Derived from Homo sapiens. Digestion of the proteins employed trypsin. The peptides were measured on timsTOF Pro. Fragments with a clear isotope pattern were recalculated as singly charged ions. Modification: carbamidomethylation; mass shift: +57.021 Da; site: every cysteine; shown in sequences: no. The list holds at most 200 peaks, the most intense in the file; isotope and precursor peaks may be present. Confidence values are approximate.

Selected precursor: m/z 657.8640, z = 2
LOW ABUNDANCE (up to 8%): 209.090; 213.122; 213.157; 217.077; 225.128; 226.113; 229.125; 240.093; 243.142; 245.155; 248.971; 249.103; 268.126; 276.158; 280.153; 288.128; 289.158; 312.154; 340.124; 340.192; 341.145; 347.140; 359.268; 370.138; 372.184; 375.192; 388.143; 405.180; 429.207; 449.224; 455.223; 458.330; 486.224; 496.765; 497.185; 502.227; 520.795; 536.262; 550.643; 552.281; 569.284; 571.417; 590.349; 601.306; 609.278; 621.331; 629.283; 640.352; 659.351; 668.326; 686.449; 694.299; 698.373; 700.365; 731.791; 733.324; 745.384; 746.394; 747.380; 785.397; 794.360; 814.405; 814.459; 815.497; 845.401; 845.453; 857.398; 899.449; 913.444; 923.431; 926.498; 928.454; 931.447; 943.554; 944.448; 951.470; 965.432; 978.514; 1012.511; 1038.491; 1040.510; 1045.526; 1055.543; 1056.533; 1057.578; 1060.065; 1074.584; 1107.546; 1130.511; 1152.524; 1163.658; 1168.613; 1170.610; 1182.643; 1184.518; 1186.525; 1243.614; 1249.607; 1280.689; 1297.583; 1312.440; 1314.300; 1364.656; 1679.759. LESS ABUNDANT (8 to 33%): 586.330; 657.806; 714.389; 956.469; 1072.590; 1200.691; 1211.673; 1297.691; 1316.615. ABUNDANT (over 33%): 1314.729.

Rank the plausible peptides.
NKEQEDIVVLK - secure

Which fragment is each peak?
| m/z | ion |
|---|---|
| 243.142 | b2 |
| 359.268 | y3 |
| 372.184 | b3 |
| 429.207 | b7(2+) |
| 458.330 | y4 |
| 571.417 | y5 |
| 629.283 | b5 |
| 686.449 | y6 |
| 815.497 | y7 |
| 857.398 | b7 |
| 943.554 | y8 |
| 956.469 | b8 |
| 1038.491 | b9-NH3 |
| 1055.543 | b9 |
| 1072.590 | y9 |
| 1168.613 | b10 |
| 1200.691 | y10 |
| 1314.729 | precursor |

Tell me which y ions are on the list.
y3, y4, y5, y6, y7, y8, y9 and y10.

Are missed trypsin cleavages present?
1 missed, following K2.

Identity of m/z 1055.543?
m/z 1055.543 is due to b9, that is, the first 9 residues (NKEQEDIVV), charge 1+.

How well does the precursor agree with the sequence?
The theoretical m/z is 657.8668, which gives an error of -4.3 ppm.